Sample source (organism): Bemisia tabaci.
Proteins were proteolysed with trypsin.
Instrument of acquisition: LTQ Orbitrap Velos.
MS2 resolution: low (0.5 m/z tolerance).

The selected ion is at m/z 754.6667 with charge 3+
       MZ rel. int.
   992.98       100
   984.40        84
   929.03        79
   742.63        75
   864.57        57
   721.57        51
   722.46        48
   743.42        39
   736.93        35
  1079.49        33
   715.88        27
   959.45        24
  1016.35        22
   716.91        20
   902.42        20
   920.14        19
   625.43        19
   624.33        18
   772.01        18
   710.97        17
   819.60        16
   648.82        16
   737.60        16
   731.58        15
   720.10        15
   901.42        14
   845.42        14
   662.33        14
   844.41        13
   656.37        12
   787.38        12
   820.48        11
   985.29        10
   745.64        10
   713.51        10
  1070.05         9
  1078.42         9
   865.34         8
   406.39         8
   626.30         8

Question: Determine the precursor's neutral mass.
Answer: Subtract 1.00728 from the m/z and multiply the result by 3: 2260.978 Da.

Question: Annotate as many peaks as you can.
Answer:
624.33	y6
787.38	y7 +Y
844.41	y8 +G
901.42	y9 +G
648.82	y13^2
772.01	y15^2 +VF
864.57	y17^2 +GQ
929.03	y18^2 +E
992.98	y19^2 +Q
713.51	y14-H2O^2

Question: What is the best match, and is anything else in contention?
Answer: NYQEGQVFSHNGGGYGGSFEK
Probability correct: 0.99

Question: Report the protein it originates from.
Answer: Uncharacterized protein (BEMITA_LOCUS9348, A0A9P0F656), residues 167 to 187.

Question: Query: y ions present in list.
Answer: y6, y7, y8, y9, y13, y15, y17, y18 and y19.

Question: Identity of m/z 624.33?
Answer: m/z 624.33 is due to y6, that is, the last 6 residues (GGSFEK), charge 1+.

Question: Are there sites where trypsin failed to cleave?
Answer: Zero.